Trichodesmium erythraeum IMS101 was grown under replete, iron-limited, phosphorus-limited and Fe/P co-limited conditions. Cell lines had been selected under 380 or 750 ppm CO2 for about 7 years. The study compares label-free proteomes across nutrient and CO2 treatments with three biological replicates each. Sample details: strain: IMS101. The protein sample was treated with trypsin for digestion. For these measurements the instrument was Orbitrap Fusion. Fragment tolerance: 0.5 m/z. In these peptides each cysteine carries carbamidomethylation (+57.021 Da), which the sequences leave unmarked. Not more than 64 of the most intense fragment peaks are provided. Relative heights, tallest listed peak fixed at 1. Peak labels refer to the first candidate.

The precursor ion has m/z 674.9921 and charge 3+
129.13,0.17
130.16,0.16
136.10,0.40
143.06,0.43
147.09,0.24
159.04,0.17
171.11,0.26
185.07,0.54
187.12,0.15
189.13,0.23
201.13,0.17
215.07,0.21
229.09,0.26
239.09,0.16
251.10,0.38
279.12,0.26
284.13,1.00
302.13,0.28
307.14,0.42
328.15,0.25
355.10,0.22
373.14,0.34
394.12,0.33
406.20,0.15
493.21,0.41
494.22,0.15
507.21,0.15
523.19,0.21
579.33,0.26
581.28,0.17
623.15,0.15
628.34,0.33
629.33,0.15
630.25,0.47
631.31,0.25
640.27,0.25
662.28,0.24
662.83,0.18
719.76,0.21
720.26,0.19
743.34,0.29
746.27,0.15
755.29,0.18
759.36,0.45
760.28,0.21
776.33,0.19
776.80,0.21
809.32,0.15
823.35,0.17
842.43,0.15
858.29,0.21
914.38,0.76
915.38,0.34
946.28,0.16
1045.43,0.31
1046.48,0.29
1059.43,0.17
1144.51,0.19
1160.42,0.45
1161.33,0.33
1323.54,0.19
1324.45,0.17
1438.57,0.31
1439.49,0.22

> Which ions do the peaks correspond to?
y(1)-H2O: 129.13
imm. Y: 136.10
y(1): 147.09
b(2)-H2O: 171.11
b(2): 189.13
b(3)-H2O: 284.13
b(3): 302.13
y(2): 307.14
b(4)-H2O: 355.10
b(4): 373.14
y(3): 406.20
y(4): 493.21
y(4) M+1: 494.22
y(9)++: 523.19
y(5): 630.25
y(5) M+1: 631.31
y(11)++: 662.28
y(12)++: 719.76
y(6): 743.34
y(13)++: 776.80
b(15)++: 809.32
y(8): 914.38
y(8) M+1: 915.38
y(9): 1045.43
y(10): 1160.42
y(10) M+1: 1161.33
y(11): 1323.54
y(11) M+1: 1324.45
y(12): 1438.57
y(12) M+1: 1439.49

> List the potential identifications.
* STIAVIDYDMGNLHSVCK (secure, 99%)

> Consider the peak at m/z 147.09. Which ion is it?
For m/z 147.09, the assignment is y(1): the last residue (K), charge 1+.